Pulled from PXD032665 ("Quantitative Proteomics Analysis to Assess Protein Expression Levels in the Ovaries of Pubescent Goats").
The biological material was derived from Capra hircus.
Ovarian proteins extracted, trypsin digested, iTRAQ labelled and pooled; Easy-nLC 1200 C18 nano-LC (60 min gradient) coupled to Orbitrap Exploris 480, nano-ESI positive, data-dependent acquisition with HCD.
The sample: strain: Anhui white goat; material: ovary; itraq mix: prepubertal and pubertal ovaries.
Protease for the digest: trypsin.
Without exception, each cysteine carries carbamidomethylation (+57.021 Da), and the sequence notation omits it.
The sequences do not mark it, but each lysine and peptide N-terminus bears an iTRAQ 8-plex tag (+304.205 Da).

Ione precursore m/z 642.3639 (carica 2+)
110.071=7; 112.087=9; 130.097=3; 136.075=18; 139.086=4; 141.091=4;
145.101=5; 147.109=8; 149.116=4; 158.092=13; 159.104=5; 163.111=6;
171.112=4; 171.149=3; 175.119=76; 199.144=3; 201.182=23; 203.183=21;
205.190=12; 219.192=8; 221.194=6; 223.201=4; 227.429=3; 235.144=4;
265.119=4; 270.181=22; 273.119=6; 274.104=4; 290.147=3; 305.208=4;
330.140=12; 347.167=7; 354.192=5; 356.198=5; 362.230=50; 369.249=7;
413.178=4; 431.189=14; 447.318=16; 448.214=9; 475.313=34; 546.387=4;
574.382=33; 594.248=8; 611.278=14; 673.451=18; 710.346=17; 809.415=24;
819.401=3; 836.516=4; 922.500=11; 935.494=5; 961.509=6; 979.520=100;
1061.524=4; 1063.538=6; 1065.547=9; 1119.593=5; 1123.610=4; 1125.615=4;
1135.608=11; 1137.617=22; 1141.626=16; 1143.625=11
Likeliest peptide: GIVVYTGDR
Reliability: 99%
Backbone bonds with an ion: 8 of 8
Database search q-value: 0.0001
Precursor neutral mass: 1282.713 Da
Order not fixed by the main ion series: none
Peak annotations:
110.071=7 none; 112.087=9 imm R-NH3; 130.097=3 none; 136.075=18 imm Y; 139.086=4 none; 141.091=4 none;
145.101=5 none; 147.109=8 none; 149.116=4 none; 158.092=13 y(1)-NH3+; 159.104=5 none; 163.111=6 none;
171.112=4 none; 171.149=3 internal VV-CO; 175.119=76 y(1)+; 199.144=3 internal VV; 201.182=23 none; 203.183=21 none;
205.190=12 none; 219.192=8 none; 221.194=6 none; 223.201=4 none; 227.429=3 none; 235.144=4 none;
265.119=4 internal YT; 270.181=22 none; 273.119=6 y(2)-NH3+; 274.104=4 internal TGD; 290.147=3 y(2)+; 305.208=4 none;
330.140=12 y(3)-NH3+; 347.167=7 y(3)+; 354.192=5 none; 356.198=5 none; 362.230=50 b(1)+; 369.249=7 none;
413.178=4 none; 431.189=14 y(4)-NH3+; 447.318=16 a(2)+; 448.214=9 y(4)+; 475.313=34 b(2)+; 546.387=4 a(3)+;
574.382=33 b(3)+; 594.248=8 y(5)-NH3+; 611.278=14 y(5)+; 673.451=18 b(4)+; 710.346=17 y(6)+; 809.415=24 y(7)+;
819.401=3 none; 836.516=4 b(5)+; 922.500=11 y(8)+; 935.494=5 none; 961.509=6 none; 979.520=100 none;
1061.524=4 none; 1063.538=6 none; 1065.547=9 none; 1119.593=5 none; 1123.610=4 none; 1125.615=4 none;
1135.608=11 none; 1137.617=22 none; 1141.626=16 none; 1143.625=11 none